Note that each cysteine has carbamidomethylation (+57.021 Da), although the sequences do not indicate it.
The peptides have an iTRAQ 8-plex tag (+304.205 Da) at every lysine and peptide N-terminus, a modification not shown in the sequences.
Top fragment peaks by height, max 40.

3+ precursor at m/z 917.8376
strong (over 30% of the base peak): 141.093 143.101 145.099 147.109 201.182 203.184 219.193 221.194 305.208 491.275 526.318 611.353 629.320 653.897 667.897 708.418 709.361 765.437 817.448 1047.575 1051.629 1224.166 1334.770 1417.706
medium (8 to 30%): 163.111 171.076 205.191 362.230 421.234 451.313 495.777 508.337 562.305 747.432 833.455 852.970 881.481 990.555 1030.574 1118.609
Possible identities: {"GEAGKP(ox)GIP(ox)GEAGPQGP(ox)SGK": 0.75}
Precursor neutral mass: 2750.491 Da
Fragment ions: 451.31 y1; 508.34 y2; 708.42 y4; 765.44 y5; 990.56 y7; 495.78 y7 2+; 1047.58 y8; 1118.61 y9; 1417.71 y12; 709.36 y12 2+; 362.23 b1; 491.28 b2; 562.31 b3; 1051.63 b5; 526.32 b5 2+; 611.35 b7 2+; 1334.77 b8; 667.90 b8 2+; 817.45 b11 2+; 852.97 b12 2+; 881.48 b13 2+; 747.43 y5-H2O; 171.08 int P(ox)G

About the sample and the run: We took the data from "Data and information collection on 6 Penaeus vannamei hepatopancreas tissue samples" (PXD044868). The material is from Penaeus vannamei. Experimental condition: material: hepatopancreas; treatment: white spot syndrome virus infection; time: 12 h post infection. The peptides result from digestion with trypsin. Instrument | Q Exactive HF.